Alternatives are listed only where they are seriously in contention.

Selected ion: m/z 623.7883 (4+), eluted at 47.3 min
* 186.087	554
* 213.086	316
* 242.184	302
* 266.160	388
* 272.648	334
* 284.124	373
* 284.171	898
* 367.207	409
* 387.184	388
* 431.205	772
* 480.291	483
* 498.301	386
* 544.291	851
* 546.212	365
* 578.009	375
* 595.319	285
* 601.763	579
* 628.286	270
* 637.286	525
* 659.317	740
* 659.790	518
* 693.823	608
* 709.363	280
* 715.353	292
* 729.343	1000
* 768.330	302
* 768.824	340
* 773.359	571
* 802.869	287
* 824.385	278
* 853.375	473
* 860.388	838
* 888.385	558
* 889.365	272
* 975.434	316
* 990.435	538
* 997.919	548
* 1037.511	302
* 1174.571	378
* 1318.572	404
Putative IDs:
1. ALKGQYNFDHPDAFDNDLM[Oxidation]HK: firm
Formula: C110H158N30O35S; Monoisotopic mass: 2491.1227 Da; Residues the ladder does not order: A1-Q5, Y6-D9, P11-D12, H20-K21
Peak identities:
284.171 y2
431.205 y3
544.291 y4
272.648 y4(2+)
659.317 y5
773.359 y6
387.184 y6(2+)
888.385 y7
1318.572 y11
659.790 y11(2+)
997.919 y16(2+)
498.301 b5
1037.511 b9
1174.571 b10
693.823 b12(2+)
729.343 b13(2+)
802.869 b14(2+)
860.388 b15(2+)
266.160 y2-18
367.207 y3-64
595.319 y5-64
709.363 y6-64
824.385 y7-64
480.291 b5-18
186.087 int. GQ
213.086 int. PD
242.184 int. LK
284.124 int. PDA

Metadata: Organism(s): Mus musculus. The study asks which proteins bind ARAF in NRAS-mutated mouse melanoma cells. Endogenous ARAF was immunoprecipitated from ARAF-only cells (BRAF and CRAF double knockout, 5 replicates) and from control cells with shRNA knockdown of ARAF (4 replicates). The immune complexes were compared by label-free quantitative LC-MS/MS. Protease for the digest: trypsin. Mass spectrometer: Q Exactive HF-X. Fragmentation method: HCD.